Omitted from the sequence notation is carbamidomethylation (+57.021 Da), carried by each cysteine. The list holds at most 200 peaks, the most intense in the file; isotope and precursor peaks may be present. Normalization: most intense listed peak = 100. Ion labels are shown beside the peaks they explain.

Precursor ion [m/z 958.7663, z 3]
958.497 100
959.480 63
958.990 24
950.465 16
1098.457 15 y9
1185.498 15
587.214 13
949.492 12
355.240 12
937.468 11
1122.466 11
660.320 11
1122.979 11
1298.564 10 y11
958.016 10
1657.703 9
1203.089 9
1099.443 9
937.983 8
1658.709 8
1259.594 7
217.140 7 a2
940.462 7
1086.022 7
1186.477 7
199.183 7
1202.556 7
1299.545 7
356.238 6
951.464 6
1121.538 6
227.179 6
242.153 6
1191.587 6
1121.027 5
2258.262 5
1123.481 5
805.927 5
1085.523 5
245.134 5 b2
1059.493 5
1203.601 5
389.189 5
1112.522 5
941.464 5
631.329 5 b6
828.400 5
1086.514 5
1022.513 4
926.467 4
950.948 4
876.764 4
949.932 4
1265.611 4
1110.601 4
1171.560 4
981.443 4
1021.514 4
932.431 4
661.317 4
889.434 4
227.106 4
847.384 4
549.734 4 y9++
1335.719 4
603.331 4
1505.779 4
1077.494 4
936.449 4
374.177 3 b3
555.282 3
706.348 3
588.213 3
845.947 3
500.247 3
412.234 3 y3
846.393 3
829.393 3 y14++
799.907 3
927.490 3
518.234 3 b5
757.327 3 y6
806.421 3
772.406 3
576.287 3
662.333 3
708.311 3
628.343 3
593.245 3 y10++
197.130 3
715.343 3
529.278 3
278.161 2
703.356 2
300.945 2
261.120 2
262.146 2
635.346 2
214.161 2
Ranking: {"MLESGLPEMNDPYVLSPEDDDDHQK": "probable"}
Calculated monoisotopic mass: 2873.2372 Da
Precursor mass error: +13.9 ppm
Matched intensity: 9%
Cleavages seen: 10 of 24
Protein match: Zinc finger protein 384 (ZNF384, Q8TF68)
Organism: Homo sapiens
Precursor neutral mass: 2873.277 Da
Order taken from the database: M1-L2, S4-G5, P7-D11, P12-V14, P17-D19, H23-K25

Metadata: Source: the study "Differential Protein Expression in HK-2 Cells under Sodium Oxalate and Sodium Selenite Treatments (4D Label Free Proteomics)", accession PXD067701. Species: Homo sapiens. Sample details: strain: HK-2; material: cells; treatment: sodium oxalate. The proteins had been digested by trypsin. Instrument and fragmentation method: Q Exactive, HCD.